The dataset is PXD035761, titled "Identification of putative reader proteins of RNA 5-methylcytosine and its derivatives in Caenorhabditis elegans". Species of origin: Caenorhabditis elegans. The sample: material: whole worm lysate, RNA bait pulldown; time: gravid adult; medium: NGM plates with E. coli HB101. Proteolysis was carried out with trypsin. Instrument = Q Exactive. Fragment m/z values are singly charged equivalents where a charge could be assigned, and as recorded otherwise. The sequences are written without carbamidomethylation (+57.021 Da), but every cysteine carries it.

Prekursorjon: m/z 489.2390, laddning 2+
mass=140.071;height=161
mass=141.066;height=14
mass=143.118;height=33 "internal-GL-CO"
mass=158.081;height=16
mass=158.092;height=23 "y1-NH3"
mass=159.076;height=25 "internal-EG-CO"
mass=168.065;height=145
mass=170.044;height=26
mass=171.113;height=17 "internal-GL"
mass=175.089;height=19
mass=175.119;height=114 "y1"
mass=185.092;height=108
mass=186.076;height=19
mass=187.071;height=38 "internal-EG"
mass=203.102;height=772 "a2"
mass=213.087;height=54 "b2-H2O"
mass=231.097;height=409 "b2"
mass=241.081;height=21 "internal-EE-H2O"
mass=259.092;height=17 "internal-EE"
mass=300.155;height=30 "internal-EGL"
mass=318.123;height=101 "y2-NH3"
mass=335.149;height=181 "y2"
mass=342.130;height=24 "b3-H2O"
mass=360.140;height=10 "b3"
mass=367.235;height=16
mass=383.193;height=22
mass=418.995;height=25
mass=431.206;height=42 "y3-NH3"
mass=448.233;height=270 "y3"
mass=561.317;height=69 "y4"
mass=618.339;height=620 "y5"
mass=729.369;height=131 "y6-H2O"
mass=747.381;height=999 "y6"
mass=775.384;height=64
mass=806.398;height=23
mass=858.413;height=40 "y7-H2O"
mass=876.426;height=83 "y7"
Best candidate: TEEGLICR, probability 0.99
Molecular formula: C39H68N12O15S
Theoretical neutral mass: 976.4648 Da
Share of listed intensity explained: 86%
Cleavages seen: 7 of 7
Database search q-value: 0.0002
Source protein: Vitellogenin-6 (vit-6, P18948)
Protein's organism: Caenorhabditis elegans
Residues the ladder does not order: none